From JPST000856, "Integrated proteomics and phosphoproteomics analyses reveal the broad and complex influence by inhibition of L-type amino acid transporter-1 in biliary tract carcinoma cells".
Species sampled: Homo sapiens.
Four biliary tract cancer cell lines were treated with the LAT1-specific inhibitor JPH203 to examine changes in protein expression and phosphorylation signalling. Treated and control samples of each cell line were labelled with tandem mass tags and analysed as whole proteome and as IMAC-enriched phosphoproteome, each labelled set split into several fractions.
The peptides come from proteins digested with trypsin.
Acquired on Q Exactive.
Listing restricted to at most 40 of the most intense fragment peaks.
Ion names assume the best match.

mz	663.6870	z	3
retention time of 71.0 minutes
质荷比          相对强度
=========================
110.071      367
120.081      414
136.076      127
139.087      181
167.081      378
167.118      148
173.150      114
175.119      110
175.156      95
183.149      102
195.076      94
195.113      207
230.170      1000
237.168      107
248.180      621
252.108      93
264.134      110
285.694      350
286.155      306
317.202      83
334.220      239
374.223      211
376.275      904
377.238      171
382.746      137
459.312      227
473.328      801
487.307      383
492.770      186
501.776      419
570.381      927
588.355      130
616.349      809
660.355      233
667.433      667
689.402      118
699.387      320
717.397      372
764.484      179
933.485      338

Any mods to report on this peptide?
Yes, record a TMT 6/10/11-plex tag on the N-terminus, phosphorylation on S7 and a TMT 6/10/11-plex tag on K14.

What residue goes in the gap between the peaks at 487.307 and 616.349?
The separation is 129.042, consistent with glutamate (E) at residue mass 129.043.

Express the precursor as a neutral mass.
Mass (neutral) 1988.039 Da, computed as (m/z − 1.00728) × 3.

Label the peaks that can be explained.
* 376.275 = y1 +K(+229.16)
* 473.328 = y2 +P
* 237.168 = y2^2
* 570.381 = y3 +P
* 285.694 = y3^2
* 667.433 = y4 +P
* 334.220 = y4^2
* 764.484 = y5 +P
* 382.746 = y5^2
* 317.202 = b1 +(+229.16)-S
* 374.223 = b2 +G
* 487.307 = b3 +I
* 616.349 = b4 +E
* 717.397 = b5 +T
* 699.387 = b5-H2O
* 933.485 = b7-H3PO4
* 459.312 = a3
* 588.355 = a4
* 689.402 = a5
* 167.118 = int. PP-CO
* 195.113 = int. PP
* 120.081 = immonium F
* 230.170 = whole tag

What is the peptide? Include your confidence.
(+229.16)-SGIETFS(+79.97)PPPPPPK(+229.16) (prob. 0.99)

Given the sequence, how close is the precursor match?
theoretical_mz=663.6881; error=-1.7 ppm.

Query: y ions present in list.
y1, y2, y3, y4 and y5.

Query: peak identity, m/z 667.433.
m/z 667.433 is identified as y4, representing the last 4 residues (PPPK), charge 1+.

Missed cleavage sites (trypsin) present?
The peptide contains none.